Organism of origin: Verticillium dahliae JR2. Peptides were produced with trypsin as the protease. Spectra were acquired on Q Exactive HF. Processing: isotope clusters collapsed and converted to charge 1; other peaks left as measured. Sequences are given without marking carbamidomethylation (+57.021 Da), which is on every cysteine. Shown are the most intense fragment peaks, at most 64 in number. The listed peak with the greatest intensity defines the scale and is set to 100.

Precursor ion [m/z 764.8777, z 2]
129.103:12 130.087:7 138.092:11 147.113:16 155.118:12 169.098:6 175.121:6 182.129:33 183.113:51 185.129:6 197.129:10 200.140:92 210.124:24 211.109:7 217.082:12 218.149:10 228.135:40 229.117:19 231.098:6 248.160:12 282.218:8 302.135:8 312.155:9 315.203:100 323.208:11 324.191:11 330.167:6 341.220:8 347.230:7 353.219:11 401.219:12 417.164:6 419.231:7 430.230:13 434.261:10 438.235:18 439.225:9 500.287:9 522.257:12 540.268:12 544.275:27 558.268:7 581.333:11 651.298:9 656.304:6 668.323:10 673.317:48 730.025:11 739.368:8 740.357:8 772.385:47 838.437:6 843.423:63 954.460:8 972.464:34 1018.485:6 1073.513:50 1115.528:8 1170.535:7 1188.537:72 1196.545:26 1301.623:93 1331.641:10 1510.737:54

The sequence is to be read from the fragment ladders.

From precursor m/z 764.8777 and charge 2+, the neutral mass comes to 1527.741 Da.

Stepping through the y ions from the C-terminus, beginning from water plus a proton (19.018):
y1 147.113: +128.095 = K
y2 218.149: +71.036 = A
y3 315.203: +97.054 = P
y4 430.230: +115.027 = D
y5 544.275: +114.045 = N
y6 673.317: +129.042 = E
y7 772.385: +99.068 = V
y8 843.423: +71.038 = A
y9 972.464: +129.041 = E
y10 1073.513: +101.049 = T
y11 1188.537: +115.024 = D
y12 1301.623: +113.086 = L/I
Taking the last y ion from MH+ leaves 227.13 = a mass that would fit A + R, or L/I + N, or Q + V

b-ion series, N-terminus onward, starting at 1.007 (a proton):
b2 228.135: +227.128 = a mass that would fit A + R, or L/I + N, or Q + V
b3 341.220: +113.085 = L/I

Together the steps give [227.128 Da]LDTEAVENDPAK, with each open stretch written as its mass. L stands for leucine or isoleucine, which have the same mass.

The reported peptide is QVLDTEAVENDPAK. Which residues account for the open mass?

227.128: QV, 227.127 by calculation
Whole peptide: calculated 1527.742 Da, measured 1527.741.

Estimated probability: 0.99
Fragment ions: y3 315.203, y12 1301.623, a2 200.140, y11 1188.537, y8 843.423, y10 1073.513, y6 673.317, y7 772.385, b2 228.135, y9 972.464, y5 544.275, b11-H2O 1196.545, b2-H2O 210.124, internal LD 229.117, b4-H2O 438.235, y1 147.113, y4 430.230, b5-NH3 540.268, y1-H2O 129.103, internal DT 217.082, b3-H2O 323.208, b3-NH3 324.191, b6-H2O 668.323, y2 218.149, internal LDT-H2O 312.155, b3 341.220, b7-H2O 739.368, y9-H2O 954.460, internal TEA 302.135, y1-NH3 130.087, y11-H2O 1170.535, b2-NH3 211.109, internal LDT 330.167, internal TE 231.098, b8-H2O 838.437, internal DTEA 417.164, internal PA 169.098